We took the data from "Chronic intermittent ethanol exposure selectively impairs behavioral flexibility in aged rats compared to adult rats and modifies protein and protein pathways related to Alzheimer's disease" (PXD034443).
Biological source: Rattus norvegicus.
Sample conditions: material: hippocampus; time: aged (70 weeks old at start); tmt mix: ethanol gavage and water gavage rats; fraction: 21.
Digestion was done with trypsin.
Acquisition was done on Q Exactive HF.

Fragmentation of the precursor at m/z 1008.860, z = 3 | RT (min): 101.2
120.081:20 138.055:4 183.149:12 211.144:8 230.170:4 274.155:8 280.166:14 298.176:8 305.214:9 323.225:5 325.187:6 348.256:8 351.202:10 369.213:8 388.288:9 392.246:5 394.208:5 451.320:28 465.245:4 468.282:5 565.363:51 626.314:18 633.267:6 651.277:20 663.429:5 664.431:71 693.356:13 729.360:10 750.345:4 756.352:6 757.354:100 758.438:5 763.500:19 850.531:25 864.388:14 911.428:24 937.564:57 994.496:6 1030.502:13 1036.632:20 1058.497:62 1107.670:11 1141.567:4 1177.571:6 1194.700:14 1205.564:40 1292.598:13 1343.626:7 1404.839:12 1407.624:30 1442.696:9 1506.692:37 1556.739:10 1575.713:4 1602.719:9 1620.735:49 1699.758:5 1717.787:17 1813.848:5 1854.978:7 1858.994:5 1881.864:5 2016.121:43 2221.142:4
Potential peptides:
1) [TMTpro]-SSM[Oxidation]MPGFFSDVNPLSAVSSVVNK[TMTpro], probable
Modifications: a TMTpro tag on the N-terminus, oxidation on M3 and a TMTpro tag on K23
Chemical formula: C121[13C]14H216N28[15N]4O41S2
Share of listed intensity explained: 84%
Cleavages seen: 20 of 22
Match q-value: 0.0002
Protein: Protein piccolo (Pclo, Q9JKS6)
Protein positions: 146-168
Taxon: Rattus norvegicus
Neutral mass: 3023.558 Da
Stretches of unproven order: S2-M3, P5-G6
Ions assigned:
451.32,y1
565.36,y2
664.43,y3
763.50,y4
850.53,y5
937.56,y6
1036.63,y7
1107.67,y8
1194.70,y9
1404.84,y11
392.25,b1
626.31,b3
757.35,b4
911.43,b6
1058.50,b7
1205.56,b8
1292.60,b9
1407.62,b10
1506.69,b11
1620.74,b12
1717.79,b13
693.36,b4-CH4SO
994.50,b7-CH4SO
1141.57,b8-CH4SO
1343.63,b10-CH4SO
1442.70,b11-CH4SO
1556.74,b12-CH4SO
1602.72,b12-H2O
1813.85,b14-NH3
729.36,a4
1030.50,a7
1177.57,a8
183.15,PL-CO internal
211.14,PL internal
280.17,PLS-H2O internal
298.18,PLS internal
325.19,NPL internal
369.21,PLSA internal
468.28,PLSAV internal
651.28,PGFFSD internal
120.08,Imm-F
305.21,cleaved tag